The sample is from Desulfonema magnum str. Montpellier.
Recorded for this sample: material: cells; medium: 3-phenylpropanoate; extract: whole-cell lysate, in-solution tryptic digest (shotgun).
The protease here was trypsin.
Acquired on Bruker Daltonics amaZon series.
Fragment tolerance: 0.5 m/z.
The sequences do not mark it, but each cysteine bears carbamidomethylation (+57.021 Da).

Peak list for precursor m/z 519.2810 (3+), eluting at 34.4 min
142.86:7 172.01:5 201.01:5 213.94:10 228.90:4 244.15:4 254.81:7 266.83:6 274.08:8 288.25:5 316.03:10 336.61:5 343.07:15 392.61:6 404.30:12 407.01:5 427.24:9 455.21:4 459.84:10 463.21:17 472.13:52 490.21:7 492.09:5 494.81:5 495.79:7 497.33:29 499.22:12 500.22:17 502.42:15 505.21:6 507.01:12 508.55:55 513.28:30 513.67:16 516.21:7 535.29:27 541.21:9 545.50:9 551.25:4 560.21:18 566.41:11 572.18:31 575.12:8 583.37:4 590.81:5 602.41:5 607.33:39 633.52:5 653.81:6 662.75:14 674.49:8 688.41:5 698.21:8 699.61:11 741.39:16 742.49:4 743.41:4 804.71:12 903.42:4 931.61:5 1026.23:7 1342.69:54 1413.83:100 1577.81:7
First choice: AAAEAETVHAHAHLK 0.85 / none of these 0.15
PTMs: none
Calculated monoisotopic mass: 1554.7903 Da
Error: +19.8 ppm
Share of listed intensity explained: 42%
Bond coverage: 6 of 14
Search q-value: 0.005
Order not fixed by the main ion series: T7-K15
Fragment matches: 213.94 b3, 343.07 b4, 472.13 y13^3, 495.79 y14^3, 507.01 y9^2, 513.28 precursor-18^3, 572.18 y10^2, 607.33 y11^2, 662.75 y12-18^2, 1342.69 y12, 1413.83 y13